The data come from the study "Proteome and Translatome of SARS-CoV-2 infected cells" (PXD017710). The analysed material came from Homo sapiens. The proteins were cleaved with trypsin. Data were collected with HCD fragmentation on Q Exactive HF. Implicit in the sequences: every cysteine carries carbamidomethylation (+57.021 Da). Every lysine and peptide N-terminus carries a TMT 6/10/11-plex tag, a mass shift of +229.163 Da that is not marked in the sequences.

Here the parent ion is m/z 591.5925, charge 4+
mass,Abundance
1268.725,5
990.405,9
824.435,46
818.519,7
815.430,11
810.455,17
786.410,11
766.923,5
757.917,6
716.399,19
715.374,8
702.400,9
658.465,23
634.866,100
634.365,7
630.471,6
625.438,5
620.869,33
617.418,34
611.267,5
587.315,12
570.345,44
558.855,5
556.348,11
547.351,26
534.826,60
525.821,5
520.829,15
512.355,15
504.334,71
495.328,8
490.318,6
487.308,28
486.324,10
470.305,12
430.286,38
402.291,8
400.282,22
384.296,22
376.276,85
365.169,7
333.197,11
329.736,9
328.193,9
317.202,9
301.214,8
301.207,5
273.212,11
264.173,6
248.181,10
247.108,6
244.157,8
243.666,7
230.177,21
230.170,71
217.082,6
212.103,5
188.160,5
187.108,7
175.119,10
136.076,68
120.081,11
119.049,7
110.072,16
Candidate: AKPPSEAEYTDVLQK (0.99)
PTMs: only the fixed ones
Chemical formula: C98[13C]12H178N21[15N]3O32
Precursor error: +2.4 ppm
Explained intensity: 63%
Bond coverage: 12 of 14
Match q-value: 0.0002
Protein: Epidermal growth factor receptor kinase substrate 8-like protein 1 (EPS8L1, Q8TE68)
Position in protein: 308-322
Neutral mass: 2362.341 Da
Stretches of unproven order: P3-S5
Assigned peaks:
ion	m/z
y(1)	376.276
y(2)	504.334
y(3)	617.418
b(1)	301.207
b(2)	658.465
b(2)++	329.736
b(5)++	470.305
b(6)++	534.826
b(7)++	570.345
b(8)	1268.725
b(8)++	634.866
b(9)++	716.399
b(10)++	766.923
b(11)++	824.435
y(2)-H2O	486.324
y(2)-NH3	487.308
y(2)-NH3++	244.157
b(6)-H2O++	525.821
b(10)-H2O++	757.917
b(11)-H2O++	815.430
a(1)	273.212
a(2)	630.471
int. SE	217.082
int. PPSEAE	611.267
immonium Y	136.076
intact tag	230.170